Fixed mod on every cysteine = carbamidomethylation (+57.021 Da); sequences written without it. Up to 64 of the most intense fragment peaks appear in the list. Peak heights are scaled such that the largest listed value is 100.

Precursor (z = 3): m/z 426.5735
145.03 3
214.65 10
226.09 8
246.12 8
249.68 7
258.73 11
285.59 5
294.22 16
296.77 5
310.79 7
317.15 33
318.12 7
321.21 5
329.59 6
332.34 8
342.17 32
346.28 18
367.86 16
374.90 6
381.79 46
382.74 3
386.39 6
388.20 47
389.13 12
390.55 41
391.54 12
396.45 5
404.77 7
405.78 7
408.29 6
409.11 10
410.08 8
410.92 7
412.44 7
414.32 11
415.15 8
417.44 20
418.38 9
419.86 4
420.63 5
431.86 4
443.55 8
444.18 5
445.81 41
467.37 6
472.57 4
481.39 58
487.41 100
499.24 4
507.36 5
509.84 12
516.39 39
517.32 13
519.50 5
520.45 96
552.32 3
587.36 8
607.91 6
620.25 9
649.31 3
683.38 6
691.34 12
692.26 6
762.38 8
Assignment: AQHAVLAAQAAAR
Posterior probability: 99%
Other contenders: none close
Mods: none
Chemical formula: C54H92N20O16
Monoisotopic mass: 1276.7000 Da
Protein match: J domain-containing protein (CHLRE_12g486209v5, A0A2K3D2F1)
Position in protein: 2282-2294
Peaks accounted for:
246.12,y2
258.73,y5^2
294.22,y6^2
310.79,b6^2
317.15,y3
346.28,b7^2
381.79,b8^2
388.20,y4
389.13,y4 iso1
408.29,b4
445.81,b9^2
481.39,b10^2
499.24,y5-17
507.36,b5
516.39,y5
517.32,y5 iso1
552.32,b12^2
587.36,y6
620.25,b6
691.34,b7
692.26,b7 iso1
762.38,b8

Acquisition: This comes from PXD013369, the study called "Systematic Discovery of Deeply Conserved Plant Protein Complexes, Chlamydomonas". Biological source: Chlamydomonas reinhardtii. Experimental condition: run type: fraction series; strain: UTEX 2337 (cell wall-less); material: whole cells; extract: nuclear extract (CelLytic PN kit); method: size exclusion fractionation (BioSep-SEC-s4000), Orbitrap Fusion; fraction: 14. The peptides result from digestion with trypsin. The fragment scans are low resolution (about ±0.5 m/z).